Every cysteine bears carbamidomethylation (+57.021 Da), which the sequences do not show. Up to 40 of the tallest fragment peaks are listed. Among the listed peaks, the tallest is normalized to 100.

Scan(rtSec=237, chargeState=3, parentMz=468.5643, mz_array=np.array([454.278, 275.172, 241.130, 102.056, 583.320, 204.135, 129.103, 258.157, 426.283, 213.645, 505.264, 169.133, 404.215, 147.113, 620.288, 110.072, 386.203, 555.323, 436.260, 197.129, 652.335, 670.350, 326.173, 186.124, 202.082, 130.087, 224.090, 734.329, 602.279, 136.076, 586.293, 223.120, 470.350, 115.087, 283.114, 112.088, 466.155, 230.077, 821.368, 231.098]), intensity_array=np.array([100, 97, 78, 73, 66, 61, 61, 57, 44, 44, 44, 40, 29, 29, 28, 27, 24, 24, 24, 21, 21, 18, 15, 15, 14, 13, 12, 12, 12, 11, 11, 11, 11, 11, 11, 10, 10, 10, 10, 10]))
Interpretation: TRPVESNDTEAGK
Reliability: 99%
Other candidates: none
Modifications: none; Chemical formula: C56H94N18O24; Calculated monoisotopic mass: 1402.6688 Da; Error: +1.6 ppm; Share of listed intensity explained: 85%; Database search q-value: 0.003; Protein match: OmpA-like domain-containing protein (NITMOv2_2507, A0A0K2GD97); Residues: 478-490; Order taken from the database: T1-R2, P3-V4
Assignments: 147.11 [y1] | 204.14 [y2] | 275.17 [y3] | 404.22 [y4] | 505.26 [y5] | 620.29 [y6] | 734.33 [y7] | 821.37 [y8] | 258.16 [b2] | 454.28 [b4] | 583.32 [b5] | 670.35 [b6] | 129.10 [y1-H2O] | 130.09 [y1-NH3] | 186.12 [y2-H2O] | 386.20 [y4-H2O] | 602.28 [y6-H2O] | 241.13 [b2-NH3] | 652.34 [b6-H2O] | 426.28 [a4] | 555.32 [a5] | 169.13 [PV-CO internal] | 197.13 [PV internal] | 202.08 [SN internal] | 230.08 [ND internal] | 231.10 [TE internal] | 326.17 [PVE internal] | 102.06 [imm E] | 112.09 [imm R-NH3]

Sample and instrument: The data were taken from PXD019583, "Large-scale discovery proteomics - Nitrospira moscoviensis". Organism of origin: Nitrospira moscoviensis. Sample conditions: strain: M-1; genome: NZ_CP011801.1; material: cells; medium: NOB mineral salts medium with nitrite; setting: membrane bioreactor, steady state; extract: membrane protein fraction (DDM solubilised). The proteins were cleaved with trypsin. MS instrument: Q Exactive.